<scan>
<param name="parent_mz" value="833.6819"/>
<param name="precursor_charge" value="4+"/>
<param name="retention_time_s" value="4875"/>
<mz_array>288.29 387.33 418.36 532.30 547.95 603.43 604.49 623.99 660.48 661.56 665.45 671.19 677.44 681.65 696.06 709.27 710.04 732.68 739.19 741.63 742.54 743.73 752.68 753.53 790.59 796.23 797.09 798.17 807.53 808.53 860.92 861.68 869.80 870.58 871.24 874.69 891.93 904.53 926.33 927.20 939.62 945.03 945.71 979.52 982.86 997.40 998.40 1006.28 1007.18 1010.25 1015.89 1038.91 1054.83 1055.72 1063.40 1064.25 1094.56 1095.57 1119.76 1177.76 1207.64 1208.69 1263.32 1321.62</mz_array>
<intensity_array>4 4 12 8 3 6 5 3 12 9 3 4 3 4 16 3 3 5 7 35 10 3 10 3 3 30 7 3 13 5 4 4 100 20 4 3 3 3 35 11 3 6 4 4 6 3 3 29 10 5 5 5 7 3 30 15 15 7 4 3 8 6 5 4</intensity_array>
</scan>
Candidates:
#1 [iTRAQ8plex]-INAGFGDDLNC[Carbamidomethyl]IFNDDNAEK[iTRAQ8plex]LVLR - firm
Modifications: an iTRAQ 8-plex tag on the N-terminus, carbamidomethylation on C11 and an iTRAQ 8-plex tag on K20; Elemental formula: C131[13C]14H231N39[15N]2O46S; Precursor error: -4.3 ppm; Matched intensity: 62%; Measured neutral mass: 3330.698 Da
Fragment annotation: y12++ (869.80), y13++ (926.33), b11++ (741.63), y11++ (796.23), y15++ (1063.40), y14++ (1006.28), b8 (1094.56), b5 (807.53), b4 (660.48), b1 (418.36), b2 (532.30), b9 (1207.64), b8 isotope (1095.57), b3 (603.43), b9 isotope (1208.69), y19++ (1263.32), b5 isotope (808.53), b7 (979.52), y2 (288.29), y3 (387.33), y16++ (1119.76), b10 (1321.62), y8++ (623.99)

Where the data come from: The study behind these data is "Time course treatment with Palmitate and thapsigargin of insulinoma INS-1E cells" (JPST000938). This sample is of Rattus rattus origin. Experimental condition: material: INS-1E insulinoma cells; strain: INS-1E. The digestion used trypsin. Run on LTQ Orbitrap Velos, fragmented with CID. Fragments were measured at unit resolution, so match them within 0.5 m/z.